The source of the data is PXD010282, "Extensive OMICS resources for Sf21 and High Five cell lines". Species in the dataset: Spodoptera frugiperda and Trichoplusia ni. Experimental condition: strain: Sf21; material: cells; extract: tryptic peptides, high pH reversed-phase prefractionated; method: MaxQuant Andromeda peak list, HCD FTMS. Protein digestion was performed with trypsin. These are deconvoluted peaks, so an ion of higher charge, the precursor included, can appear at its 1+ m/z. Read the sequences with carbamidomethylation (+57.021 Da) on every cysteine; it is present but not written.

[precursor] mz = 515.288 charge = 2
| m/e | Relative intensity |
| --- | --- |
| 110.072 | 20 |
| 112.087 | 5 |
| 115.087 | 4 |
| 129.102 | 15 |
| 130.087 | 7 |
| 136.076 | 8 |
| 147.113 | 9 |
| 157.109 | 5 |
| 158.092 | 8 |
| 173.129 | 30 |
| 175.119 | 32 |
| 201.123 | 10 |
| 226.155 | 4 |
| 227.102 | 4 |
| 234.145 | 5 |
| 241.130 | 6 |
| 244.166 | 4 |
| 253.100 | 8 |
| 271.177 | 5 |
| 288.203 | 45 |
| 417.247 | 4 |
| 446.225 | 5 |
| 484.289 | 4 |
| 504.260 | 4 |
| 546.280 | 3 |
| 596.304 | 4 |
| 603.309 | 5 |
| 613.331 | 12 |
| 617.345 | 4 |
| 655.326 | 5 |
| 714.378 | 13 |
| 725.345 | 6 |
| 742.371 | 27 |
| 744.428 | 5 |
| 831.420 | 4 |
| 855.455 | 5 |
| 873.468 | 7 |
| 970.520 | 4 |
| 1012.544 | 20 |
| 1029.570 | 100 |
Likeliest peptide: REVVEEIR, 0.99
Modifications: none | Formula: C43H76N14O15 | Explained intensity: 60% | Bond coverage: 6 of 7
Fragment annotation: 112.087 Imm-R-NH3, 157.109 y1-H2O, 158.092 y1-NH3, 175.119 y1, 271.177 y2-NH3, 288.203 y2, 417.247 y3, 484.289 b4, 596.304 b5-NH3, 613.331 b5, 714.378 a6, 725.345 b6-NH3, 742.371 b6, 744.428 y6, 855.455 b7, 873.468 y7, 1029.570 parent